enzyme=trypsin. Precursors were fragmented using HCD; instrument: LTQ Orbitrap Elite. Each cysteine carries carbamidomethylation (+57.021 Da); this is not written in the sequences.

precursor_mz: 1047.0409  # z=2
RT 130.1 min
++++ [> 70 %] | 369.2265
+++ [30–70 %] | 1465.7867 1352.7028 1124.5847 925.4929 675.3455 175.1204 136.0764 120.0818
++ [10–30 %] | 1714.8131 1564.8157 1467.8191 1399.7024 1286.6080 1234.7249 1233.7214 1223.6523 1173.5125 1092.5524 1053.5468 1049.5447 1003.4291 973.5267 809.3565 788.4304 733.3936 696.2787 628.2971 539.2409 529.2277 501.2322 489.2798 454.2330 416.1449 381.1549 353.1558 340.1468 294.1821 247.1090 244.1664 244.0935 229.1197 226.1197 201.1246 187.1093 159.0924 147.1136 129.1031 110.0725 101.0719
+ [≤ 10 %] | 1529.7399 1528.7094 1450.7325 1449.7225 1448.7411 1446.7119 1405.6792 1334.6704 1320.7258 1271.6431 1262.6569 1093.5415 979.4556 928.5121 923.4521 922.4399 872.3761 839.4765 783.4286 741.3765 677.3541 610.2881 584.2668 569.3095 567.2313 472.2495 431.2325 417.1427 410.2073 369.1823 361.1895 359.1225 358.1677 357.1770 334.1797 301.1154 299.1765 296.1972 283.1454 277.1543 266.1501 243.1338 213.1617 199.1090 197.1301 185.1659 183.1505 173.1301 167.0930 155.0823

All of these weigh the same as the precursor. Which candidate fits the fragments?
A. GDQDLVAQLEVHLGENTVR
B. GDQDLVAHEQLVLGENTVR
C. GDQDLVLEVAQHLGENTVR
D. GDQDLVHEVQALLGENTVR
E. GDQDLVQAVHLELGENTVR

GDQDLVLEVAQHLGENTVR, choice C.

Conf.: high, 99%
Peak annotations: 101.0719 -> Imm-Q | 110.0725 -> Imm-H | 175.1204 -> y1 | 301.1154 -> b3 | 357.1770 -> int QDL | 359.1225 -> int DQD | 416.1449 -> b4 | 472.2495 -> y4-NH3 | 489.2798 -> y4 | 501.2322 -> a5 | 529.2277 -> b5 | 610.2881 -> b6-H2O | 628.2971 -> b6 | 675.3455 -> y6 | 733.3936 -> y13++ | 741.3765 -> b7 | 788.4304 -> y7 | 839.4765 -> y15++ | 925.4929 -> y8 | 1053.5468 -> y9 | 1124.5847 -> y10 | 1223.6523 -> y11 | 1334.6704 -> y12-H2O | 1352.7028 -> y12 | 1448.7411 -> y13-NH3 | 1465.7867 -> y13